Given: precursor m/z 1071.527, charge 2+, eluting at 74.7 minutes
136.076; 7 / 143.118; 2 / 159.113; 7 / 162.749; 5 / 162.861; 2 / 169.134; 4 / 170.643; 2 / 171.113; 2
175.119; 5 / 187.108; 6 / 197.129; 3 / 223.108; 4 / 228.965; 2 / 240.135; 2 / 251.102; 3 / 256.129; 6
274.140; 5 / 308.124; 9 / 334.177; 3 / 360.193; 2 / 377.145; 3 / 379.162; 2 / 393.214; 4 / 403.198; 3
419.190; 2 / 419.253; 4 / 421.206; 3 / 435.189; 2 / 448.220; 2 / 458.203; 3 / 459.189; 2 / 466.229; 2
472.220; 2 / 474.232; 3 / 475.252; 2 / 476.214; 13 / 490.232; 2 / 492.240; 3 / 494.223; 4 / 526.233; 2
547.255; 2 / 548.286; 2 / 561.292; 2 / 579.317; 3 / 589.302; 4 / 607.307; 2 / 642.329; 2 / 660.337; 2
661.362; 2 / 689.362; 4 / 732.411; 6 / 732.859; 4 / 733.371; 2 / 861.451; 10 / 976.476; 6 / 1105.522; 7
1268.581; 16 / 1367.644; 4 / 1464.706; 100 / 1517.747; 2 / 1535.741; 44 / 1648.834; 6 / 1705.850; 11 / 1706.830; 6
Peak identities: 136.076 is imm Y, 143.118 is GI-CO internal, 159.113 is a2+, 169.134 is PV-CO internal, 171.113 is GI internal, 175.119 is y1+, 187.108 is b2+, 197.129 is PV internal, 223.108 is SY-CO internal, 251.102 is SY internal, 256.129 is b3-H2O+, 274.140 is b3+, 308.124 is SYG internal, 334.177 is YGI internal, 360.193 is PVY internal, 419.190 is b4-H2O+, 421.206 is SYGI internal, 466.229 is a5+, 476.214 is b5-H2O+, 494.223 is b5+, 548.286 is y4+, 579.317 is a6+, 589.302 is b6-H2O+, 607.307 is b6+, 660.337 is b7-H2O+, 732.411 is y6+, 732.859 is y12++, 861.451 is y7+, 976.476 is y8+, 1105.522 is y9+, 1268.581 is y10+, 1367.644 is y11+, 1464.706 is y12+, 1517.747 is y13-H2O+, 1535.741 is y13+, 1648.834 is y14+, 1705.850 is y15+
Top candidate: SVSYGIAPVYEDEALEMLR
P(correct): 99%
Mods: none | Calculated monoisotopic mass: 2141.0351 Da | Explained intensity: 83% | Cleavages seen: 14 of 18 | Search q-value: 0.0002 | Residues the ladder does not order: S1-V2, A14-L15, E16-L18

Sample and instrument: The sample: organism: Metallosphaera javensis; material: whole cells; treatment: none (host monoculture). Cleaved with trypsin. Setup: Orbitrap Exploris 480, HCD.